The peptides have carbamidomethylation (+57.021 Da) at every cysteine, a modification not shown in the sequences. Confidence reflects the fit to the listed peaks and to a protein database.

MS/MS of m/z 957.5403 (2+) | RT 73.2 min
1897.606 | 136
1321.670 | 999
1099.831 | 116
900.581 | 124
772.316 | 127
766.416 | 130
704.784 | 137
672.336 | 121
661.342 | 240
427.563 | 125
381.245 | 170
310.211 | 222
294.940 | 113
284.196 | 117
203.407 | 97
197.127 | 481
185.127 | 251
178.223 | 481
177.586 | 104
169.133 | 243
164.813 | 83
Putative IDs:
  ALVPVLPSIEEFPYAIR - very likely, 90%
Modifications: none
Molecular formula: C92H144N20O24
Matched intensity: 62%
Backbone bonds with an ion: 5 of 16
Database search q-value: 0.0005
Species: Mycolicibacterium smegmatis
Order taken from the database: A1-L2, V5-L6, P7-E11, F12-R17
Ion assignments: [(169.133, "int. VP-CO"), (185.127, "b2"), (197.127, "int. VP"), (284.196, "b3"), (310.211, "int. LVP"), (381.245, "b4"), (661.342, "y11++"), (766.416, "y6"), (1321.670, "y11")]

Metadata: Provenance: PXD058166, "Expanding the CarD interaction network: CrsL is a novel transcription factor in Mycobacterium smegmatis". This one is from Mycolicibacterium smegmatis. Conditions of this sample: material: cells; genotype: CarD-FLAG; treatment: anhydrotetracycline induction; dose: 1 ng/mL anhydrotetracycline; time: stationary phase (24 h); medium: Middlebrook 7H9 with 0.2% glycerol and 0.05% Tween 80; extract: anti-FLAG immunoprecipitation eluate. Proteolysis was carried out with trypsin. Recorded with HCD fragmentation (instrument: Orbitrap Fusion Lumos).